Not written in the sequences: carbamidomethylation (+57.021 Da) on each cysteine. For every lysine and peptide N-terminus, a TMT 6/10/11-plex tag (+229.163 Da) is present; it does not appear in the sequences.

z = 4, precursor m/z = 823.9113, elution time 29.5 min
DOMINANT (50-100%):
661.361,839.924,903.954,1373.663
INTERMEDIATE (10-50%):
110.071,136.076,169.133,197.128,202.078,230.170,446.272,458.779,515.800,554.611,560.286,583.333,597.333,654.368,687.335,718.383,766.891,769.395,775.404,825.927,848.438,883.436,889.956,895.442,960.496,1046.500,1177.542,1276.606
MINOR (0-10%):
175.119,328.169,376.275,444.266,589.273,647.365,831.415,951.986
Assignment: VDKDNYQNNEQLPVMYNDAHASLR
Confidence in the match: 90%
Theoretical neutral mass: 3291.6348 Da | Matched intensity: 87% | Cleavages seen: 19 of 23 | Source protein: Uncharacterized protein (EU348_07730, A0A411DTZ7) | Order not fixed by the main ion series: V1-D2, K3-D4, A21-L23
Explained peaks: 110.071: H immonium; 136.076: Y immonium; 169.133: int(PV-CO); 175.119: y1; 197.128: int(PV); 230.170: intact tag; 328.169: int(PVM); 444.266: b2; 446.272: y4; 458.779: b4(2+); 515.800: b5(2+); 583.333: y5; 589.273: y10(2+); 597.333: b6(2+); 654.368: y6; 661.361: b7(2+); 687.335: y12(2+); 718.383: b8(2+); 766.891: b9-NH3(2+); 769.395: y7; 775.404: b9(2+); 831.415: b10-NH3(2+); 839.924: b10(2+); 883.436: y8; 895.442: b11-NH3(2+); 903.954: b11(2+); 951.986: b12-NH3(2+); 960.496: b12(2+); 1046.500: y9; 1177.542: y10; 1276.606: y11; 1373.663: y12

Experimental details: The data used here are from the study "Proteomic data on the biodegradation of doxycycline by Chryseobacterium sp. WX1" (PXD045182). The sample originates from Chryseobacterium sp. P567. Conditions of this sample: strain: WX1; material: cells; time: 24 h; medium: doxycycline degradation medium. Proteins were proteolysed with trypsin. Fragmentation was carried out by HCD, with Orbitrap Exploris 480 as the instrument.